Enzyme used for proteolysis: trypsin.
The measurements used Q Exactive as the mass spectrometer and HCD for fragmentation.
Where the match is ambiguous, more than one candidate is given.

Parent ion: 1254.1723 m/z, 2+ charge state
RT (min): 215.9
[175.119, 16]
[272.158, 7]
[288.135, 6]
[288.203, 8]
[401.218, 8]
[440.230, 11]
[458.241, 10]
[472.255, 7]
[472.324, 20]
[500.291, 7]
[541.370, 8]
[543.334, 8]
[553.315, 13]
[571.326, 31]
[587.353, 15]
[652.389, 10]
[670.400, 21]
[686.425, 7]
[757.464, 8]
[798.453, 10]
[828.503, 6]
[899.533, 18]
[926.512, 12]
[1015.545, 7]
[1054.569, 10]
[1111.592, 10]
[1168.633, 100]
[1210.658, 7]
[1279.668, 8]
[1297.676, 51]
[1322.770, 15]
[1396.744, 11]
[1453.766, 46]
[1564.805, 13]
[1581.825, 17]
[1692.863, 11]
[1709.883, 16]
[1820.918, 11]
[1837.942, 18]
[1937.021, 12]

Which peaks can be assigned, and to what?
175.119 is y1, 272.158 is b3, 288.135 is int(TW), 288.203 is y2, 401.218 is int(TWL), 440.230 is b4-H2O, 458.241 is b4, 472.324 is y4, 500.291 is int(VTWL), 543.334 is a5, 553.315 is b5-H2O, 571.326 is b5, 587.353 is y5, 652.389 is b6-H2O, 670.400 is b6, 686.425 is y6, 757.464 is y7, 798.453 is b7, 899.533 is y9, 926.512 is b8, 1054.569 is b9, 1111.592 is b10, 1168.633 is y12, 1210.658 is b11, 1279.668 is y13-H2O, 1297.676 is y13, 1396.744 is y14, 1453.766 is y15, 1564.805 is y16-NH3, 1581.825 is y16, 1692.863 is y17-NH3, 1709.883 is y17, 1820.918 is y18-NH3, 1837.942 is y18, 1937.021 is y19

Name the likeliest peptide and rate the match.
AVTWLVQQQGVEPGDAAAVDALLR
Match confidence: 0.99
Runners-up: none in contention

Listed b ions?
b3, b4, b5, b6, b7, b8, b9, b10 and b11.

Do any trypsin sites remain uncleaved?
The peptide contains none.